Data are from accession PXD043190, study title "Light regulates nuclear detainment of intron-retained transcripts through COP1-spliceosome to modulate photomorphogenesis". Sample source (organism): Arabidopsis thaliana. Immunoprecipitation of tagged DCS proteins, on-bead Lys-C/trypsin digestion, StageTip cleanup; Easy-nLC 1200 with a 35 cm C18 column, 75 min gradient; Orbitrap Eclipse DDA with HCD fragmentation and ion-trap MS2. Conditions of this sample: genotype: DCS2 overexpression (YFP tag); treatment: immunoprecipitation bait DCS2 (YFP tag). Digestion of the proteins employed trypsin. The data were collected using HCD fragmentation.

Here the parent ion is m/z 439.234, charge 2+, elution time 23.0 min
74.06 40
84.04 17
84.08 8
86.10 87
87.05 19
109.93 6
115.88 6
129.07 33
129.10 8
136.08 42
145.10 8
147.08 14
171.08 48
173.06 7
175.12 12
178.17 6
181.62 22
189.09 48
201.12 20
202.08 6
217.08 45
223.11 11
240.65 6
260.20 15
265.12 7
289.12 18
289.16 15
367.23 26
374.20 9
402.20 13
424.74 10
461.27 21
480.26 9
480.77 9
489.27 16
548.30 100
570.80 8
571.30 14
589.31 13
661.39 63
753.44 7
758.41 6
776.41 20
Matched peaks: {"74.06": "a1", "84.08": "K-NH3 immonium", "86.10": "L/I immonium", "87.05": "N immonium", "129.10": "y1-H2O", "189.09": "a2", "201.12": "int(IS)", "202.08": "int(SN)", "217.08": "b2", "260.20": "y2", "289.12": "int(SSN)", "402.20": "int(ISSN)", "461.27": "y4", "548.30": "y5", "661.39": "y6", "776.41": "y7"}
Sequences that fit:
#1 TDISSNIK (secure)
Molecular formula: C36H64N10O15; Calculated mass: 876.4553 Da; Share of listed intensity explained: 58%; Order taken from the database: S5-N6, I7-K8